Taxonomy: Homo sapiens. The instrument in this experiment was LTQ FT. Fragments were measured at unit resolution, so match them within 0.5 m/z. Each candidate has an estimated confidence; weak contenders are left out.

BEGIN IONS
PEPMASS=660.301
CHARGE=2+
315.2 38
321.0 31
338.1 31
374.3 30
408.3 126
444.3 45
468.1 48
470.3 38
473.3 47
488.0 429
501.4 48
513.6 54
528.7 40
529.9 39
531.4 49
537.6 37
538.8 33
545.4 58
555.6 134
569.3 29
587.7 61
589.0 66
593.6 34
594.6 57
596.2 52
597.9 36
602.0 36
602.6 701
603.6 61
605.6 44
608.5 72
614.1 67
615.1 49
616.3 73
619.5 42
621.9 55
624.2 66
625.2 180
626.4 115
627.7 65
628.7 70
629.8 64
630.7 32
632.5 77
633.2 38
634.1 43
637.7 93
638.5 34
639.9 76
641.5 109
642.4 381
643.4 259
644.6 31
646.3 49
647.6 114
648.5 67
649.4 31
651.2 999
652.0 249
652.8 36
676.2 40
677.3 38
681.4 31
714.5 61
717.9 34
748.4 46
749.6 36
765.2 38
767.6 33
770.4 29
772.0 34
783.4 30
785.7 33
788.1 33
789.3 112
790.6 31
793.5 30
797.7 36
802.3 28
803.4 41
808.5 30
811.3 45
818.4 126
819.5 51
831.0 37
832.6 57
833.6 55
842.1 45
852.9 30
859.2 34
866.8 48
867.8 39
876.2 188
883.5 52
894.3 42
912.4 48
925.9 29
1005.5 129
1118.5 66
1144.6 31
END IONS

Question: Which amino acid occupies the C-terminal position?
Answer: K, that is, lysine.

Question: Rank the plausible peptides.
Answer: NSLESYAFNMK[+15.9949] (near certain)

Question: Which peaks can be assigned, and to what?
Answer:
315.2 b3
408.3 y3
444.3 b4
531.4 b5
651.2 prec-H2O^2
748.4 b7-NH3
789.3 y6
876.2 y7
912.4 b8
1005.5 y8
1118.5 y9